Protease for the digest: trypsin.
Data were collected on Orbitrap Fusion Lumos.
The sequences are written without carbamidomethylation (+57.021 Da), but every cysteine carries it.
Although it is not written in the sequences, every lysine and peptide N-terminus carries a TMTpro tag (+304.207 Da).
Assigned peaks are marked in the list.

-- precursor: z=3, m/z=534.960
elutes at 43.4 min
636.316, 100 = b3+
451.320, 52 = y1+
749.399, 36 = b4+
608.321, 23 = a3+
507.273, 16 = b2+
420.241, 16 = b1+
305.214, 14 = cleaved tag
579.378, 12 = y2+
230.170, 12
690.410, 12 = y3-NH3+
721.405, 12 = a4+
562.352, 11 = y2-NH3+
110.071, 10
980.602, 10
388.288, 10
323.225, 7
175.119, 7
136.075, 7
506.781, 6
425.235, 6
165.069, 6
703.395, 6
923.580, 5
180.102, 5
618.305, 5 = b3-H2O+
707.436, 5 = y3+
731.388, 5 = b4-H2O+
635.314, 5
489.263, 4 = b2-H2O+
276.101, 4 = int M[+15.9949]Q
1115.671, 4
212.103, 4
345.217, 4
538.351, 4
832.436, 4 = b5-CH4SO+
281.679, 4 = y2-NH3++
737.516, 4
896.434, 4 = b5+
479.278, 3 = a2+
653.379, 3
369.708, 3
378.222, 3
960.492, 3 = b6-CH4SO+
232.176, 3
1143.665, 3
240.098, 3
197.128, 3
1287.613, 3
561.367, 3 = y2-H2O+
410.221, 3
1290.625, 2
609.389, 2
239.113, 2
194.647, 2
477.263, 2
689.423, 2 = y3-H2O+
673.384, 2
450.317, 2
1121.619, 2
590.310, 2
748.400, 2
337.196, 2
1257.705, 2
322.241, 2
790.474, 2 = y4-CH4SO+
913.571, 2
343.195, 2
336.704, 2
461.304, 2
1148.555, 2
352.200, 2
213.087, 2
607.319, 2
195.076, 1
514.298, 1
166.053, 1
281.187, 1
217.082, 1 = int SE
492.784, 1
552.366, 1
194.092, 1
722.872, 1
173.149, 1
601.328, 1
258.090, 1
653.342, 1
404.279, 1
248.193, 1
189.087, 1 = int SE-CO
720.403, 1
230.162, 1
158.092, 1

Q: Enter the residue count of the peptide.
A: It contains 8 residues.

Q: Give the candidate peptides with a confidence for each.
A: DSEIM[+15.9949]QQK [very strong]